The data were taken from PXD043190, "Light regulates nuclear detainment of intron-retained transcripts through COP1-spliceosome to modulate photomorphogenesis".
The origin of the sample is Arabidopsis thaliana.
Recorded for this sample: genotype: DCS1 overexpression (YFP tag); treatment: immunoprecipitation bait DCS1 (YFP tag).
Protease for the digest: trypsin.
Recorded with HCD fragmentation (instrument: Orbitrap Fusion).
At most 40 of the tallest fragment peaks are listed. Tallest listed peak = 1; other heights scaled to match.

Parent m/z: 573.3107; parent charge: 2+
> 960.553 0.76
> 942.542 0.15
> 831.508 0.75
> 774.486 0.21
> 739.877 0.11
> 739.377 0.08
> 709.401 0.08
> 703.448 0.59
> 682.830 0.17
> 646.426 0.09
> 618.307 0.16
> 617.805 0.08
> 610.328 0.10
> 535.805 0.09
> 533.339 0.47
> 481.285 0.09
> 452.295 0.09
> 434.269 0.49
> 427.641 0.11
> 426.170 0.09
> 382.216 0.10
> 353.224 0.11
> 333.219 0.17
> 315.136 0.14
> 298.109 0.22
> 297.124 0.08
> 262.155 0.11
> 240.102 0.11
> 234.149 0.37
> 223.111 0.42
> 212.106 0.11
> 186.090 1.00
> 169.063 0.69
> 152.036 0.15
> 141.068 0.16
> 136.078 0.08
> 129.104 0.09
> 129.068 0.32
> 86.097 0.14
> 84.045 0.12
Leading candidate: GQEGAGIVTVSK
Probability: 99%
Runners-up: none
Monoisotopic mass: 1144.6088 Da | Explained intensity: 74% | Bonds covered: 9 of 11 | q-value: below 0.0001
Peak identities:
> 960.553 0.76 "y10"
> 942.542 0.15 "y10-H2O"
> 831.508 0.75 "y9"
> 774.486 0.21 "y8"
> 739.877 0.11 "n/a"
> 739.377 0.08 "n/a"
> 709.401 0.08 "n/a"
> 703.448 0.59 "y7"
> 682.830 0.17 "n/a"
> 646.426 0.09 "y6"
> 618.307 0.16 "n/a"
> 617.805 0.08 "n/a"
> 610.328 0.10 "n/a"
> 535.805 0.09 "y11-H2O 2+"
> 533.339 0.47 "y5"
> 481.285 0.09 "n/a"
> 452.295 0.09 "n/a"
> 434.269 0.49 "y4"
> 427.641 0.11 "n/a"
> 426.170 0.09 "b5-NH3"
> 382.216 0.10 "n/a"
> 353.224 0.11 "n/a"
> 333.219 0.17 "y3"
> 315.136 0.14 "b3"
> 298.109 0.22 "b3-NH3"
> 297.124 0.08 "b3-H2O"
> 262.155 0.11 "n/a"
> 240.102 0.11 "n/a"
> 234.149 0.37 "y2"
> 223.111 0.42 "n/a"
> 212.106 0.11 "n/a"
> 186.090 1.00 "b2"
> 169.063 0.69 "b2-NH3"
> 152.036 0.15 "n/a"
> 141.068 0.16 "n/a"
> 136.078 0.08 "n/a"
> 129.104 0.09 "y1-H2O"
> 129.068 0.32 "GA internal"
> 86.097 0.14 "immonium L/I"
> 84.045 0.12 "immonium E-H2O"